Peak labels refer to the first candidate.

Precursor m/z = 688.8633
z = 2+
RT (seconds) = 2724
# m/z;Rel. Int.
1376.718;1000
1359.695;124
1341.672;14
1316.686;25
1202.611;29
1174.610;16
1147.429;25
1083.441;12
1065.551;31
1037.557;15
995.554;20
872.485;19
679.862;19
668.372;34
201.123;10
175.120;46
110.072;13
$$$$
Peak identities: 175.120 [y1] | 872.485 [y7] | 1065.551 [b9] | 1202.611 [b10] | 1037.557 [a9] | 1174.610 [a10] | 679.862 [precursor-H2O++] | 1376.718 [precursor] | 110.072 [imm(H)]
First choice: NSFRYNGLIHR [probable, 90%]
PTMs: none
Calculated mass: 1375.7109 Da
Mass error: +0.8 ppm
Backbone bonds with an ion: 3 of 10
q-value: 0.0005
Protein match: Large ribosomal subunit protein eL28 (RPL28, P46779)
Location: 36-46
Organism: Homo sapiens
Order not fixed by the main ion series: N1-R4, Y5-I9

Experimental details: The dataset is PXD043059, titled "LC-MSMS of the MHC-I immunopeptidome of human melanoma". The sample was taken from Homo sapiens. Sample conditions: extract: MHC class I immunoprecipitated peptides. Which protease was used? None; the peptides were measured undigested. Acquisition was done on orbitrap.